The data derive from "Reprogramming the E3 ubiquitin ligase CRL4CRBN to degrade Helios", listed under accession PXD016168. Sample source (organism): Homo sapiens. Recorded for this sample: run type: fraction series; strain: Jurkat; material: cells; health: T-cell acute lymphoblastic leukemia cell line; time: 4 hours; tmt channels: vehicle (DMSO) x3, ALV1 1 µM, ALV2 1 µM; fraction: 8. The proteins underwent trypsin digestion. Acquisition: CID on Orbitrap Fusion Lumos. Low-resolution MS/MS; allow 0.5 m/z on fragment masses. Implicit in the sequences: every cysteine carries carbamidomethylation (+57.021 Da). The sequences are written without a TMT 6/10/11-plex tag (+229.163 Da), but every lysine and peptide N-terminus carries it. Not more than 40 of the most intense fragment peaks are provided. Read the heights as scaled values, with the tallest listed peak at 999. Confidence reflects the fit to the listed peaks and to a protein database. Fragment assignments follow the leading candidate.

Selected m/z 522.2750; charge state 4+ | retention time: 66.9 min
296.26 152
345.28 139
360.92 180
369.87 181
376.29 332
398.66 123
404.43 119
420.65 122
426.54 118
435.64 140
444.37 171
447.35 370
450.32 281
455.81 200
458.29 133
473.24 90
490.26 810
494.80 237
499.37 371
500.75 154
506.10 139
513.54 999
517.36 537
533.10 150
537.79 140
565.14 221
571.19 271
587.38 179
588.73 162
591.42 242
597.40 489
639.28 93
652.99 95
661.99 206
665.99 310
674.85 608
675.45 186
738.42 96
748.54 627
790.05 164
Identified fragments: 376.29 [y1 +K], 490.26 [y2 +N], 591.42 [y3 +T], 296.26 [y3(2+)], 738.42 [y4 +F], 369.87 [y4(2+)], 458.29 [b2 +LD], 587.38 [b3 +E], 639.28 [b8(2+)], 674.85 [b9(2+) +A], 748.54 [b10(2+) +F], 499.37 [b10(3+)], 665.99 [b9-18(2+)], 790.05 [b11-18(2+)], 455.81 [y6(2+) or b5(2+)], 588.73 [b7(2+) or y8(2+)]
Peptide: LDEWHEHTAFTNK
Probability: 0.99
Modifications: only the fixed ones; Cleavages seen: 7 of 12; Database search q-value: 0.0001; Observed mass: 2085.071 Da; Order not shown by the fragments: L1-D2, W4-T8